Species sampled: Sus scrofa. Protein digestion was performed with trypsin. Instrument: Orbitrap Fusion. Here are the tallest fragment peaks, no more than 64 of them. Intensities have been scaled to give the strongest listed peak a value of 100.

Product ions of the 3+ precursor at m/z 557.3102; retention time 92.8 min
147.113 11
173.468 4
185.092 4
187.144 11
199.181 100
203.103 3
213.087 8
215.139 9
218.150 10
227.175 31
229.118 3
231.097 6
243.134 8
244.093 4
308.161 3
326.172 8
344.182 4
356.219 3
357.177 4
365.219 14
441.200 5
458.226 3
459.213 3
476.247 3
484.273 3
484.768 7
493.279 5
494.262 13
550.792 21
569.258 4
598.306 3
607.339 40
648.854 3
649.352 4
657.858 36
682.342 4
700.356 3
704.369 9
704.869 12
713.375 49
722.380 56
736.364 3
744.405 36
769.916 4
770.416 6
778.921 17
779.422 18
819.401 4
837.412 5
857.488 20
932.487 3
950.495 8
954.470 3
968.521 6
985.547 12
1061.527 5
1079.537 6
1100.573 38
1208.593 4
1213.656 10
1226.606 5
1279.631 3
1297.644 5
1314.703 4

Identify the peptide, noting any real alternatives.
LLETIDQLHLEFAK
Posterior probability: 99%

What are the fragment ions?
147.11  y1
218.15  y2
365.22  y3
494.26  y4
744.41  y6
857.49  y7
985.55  y8
493.28  y8²⁺
1100.57  y9
550.79  y9²⁺
1213.66  y10
1314.70  y11
657.86  y11²⁺
722.38  y12²⁺
778.92  y13²⁺
227.18  b2
356.22  b3
476.25  y4-H2O
968.52  y8-NH3
484.27  y8-H2O²⁺
484.77  y8-NH3²⁺
648.85  y11-H2O²⁺
713.38  y12-H2O²⁺
769.92  y13-H2O²⁺
199.18  a2
187.14  TI-CO internal
203.10  ET-CO internal
213.09  ET-H2O internal
215.14  TI internal
229.12  ID internal
231.10  ET internal
243.13  LE internal
244.09  DQ internal
326.17  LET-H2O internal
344.18  LET internal
357.18  IDQ internal
458.23  TIDQ internal
649.35  y11-H2O²⁺ 13C
770.42  y13-H2O²⁺ 13C
779.42  y13²⁺ 13C

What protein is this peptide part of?
Actinin alpha 2 (ACTN2, A0A8D1QD64), residues 510 to 523.

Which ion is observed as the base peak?
m/z 199.181 is a2: the first 2 residues (LL), charge 1+, minus CO.

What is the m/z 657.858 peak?
The m/z 657.858 peak is y11²⁺, meaning the last 11 residues (TIDQLHLEFAK), charge 2+.

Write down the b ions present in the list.
b2 and b3.